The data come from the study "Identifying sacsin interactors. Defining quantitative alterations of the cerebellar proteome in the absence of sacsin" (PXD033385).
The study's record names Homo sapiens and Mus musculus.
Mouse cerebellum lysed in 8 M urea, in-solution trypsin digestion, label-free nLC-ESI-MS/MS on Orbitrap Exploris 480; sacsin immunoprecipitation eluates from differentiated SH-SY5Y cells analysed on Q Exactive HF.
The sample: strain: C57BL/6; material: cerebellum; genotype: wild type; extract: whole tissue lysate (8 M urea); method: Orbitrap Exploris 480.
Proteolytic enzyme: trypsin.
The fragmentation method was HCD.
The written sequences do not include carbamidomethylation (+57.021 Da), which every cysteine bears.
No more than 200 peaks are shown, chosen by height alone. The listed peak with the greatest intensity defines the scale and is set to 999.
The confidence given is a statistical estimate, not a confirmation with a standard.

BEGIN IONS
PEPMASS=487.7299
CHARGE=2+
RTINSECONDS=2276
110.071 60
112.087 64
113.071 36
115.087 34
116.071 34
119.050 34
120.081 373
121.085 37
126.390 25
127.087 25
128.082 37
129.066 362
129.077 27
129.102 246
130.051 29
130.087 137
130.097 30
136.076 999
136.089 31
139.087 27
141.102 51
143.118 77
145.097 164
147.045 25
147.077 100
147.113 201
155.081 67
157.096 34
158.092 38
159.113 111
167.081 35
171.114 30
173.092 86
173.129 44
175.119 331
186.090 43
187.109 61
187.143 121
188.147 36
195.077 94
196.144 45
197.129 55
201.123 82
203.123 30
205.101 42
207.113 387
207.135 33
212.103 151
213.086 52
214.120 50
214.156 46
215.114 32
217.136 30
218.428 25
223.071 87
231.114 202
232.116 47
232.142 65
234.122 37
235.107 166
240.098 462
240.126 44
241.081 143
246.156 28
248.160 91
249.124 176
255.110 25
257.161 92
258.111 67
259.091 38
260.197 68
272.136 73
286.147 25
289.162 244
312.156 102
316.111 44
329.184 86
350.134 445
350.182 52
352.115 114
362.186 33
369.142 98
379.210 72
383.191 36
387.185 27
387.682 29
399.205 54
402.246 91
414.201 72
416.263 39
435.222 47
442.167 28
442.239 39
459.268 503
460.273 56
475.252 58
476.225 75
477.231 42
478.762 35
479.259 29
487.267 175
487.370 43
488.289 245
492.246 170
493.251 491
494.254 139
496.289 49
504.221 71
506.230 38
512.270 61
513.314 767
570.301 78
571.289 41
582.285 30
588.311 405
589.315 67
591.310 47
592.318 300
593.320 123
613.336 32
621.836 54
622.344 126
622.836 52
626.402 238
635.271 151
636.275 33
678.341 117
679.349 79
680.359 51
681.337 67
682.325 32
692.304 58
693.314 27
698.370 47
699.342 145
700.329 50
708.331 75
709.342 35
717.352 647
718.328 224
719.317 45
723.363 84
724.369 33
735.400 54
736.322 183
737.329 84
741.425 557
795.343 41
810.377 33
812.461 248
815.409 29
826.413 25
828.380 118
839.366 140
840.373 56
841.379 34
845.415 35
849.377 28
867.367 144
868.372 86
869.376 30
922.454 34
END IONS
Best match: EQEEGLNR
Estimated confidence: 99%
Theoretical neutral mass: 973.4465 Da | Precursor mass error: -1.3 ppm | Matched intensity: 22% | Bonds covered: 7 of 7 | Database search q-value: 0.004 | Order not shown by the fragments: none
Fragment matches:
m/z 112.087: immonium R-NH3
m/z 158.092: y1-NH3
m/z 175.119: y1
m/z 240.098: b2-H2O
m/z 241.081: b2-NH3
m/z 258.111: b2
m/z 272.136: y2-NH3
m/z 286.147: y5-NH3^2
m/z 289.162: y2
m/z 369.142: b3-H2O
m/z 402.246: y3
m/z 414.201: y7-H2O^2
m/z 442.239: y4-NH3
m/z 459.268: y4
m/z 460.273: y4 isotope
m/z 570.301: y5-H2O
m/z 571.289: y5-NH3
m/z 588.311: y5
m/z 589.315: y5 isotope
m/z 699.342: y6-H2O
m/z 700.329: y6-NH3
m/z 717.352: y6
m/z 828.380: y7-NH3
m/z 845.415: y7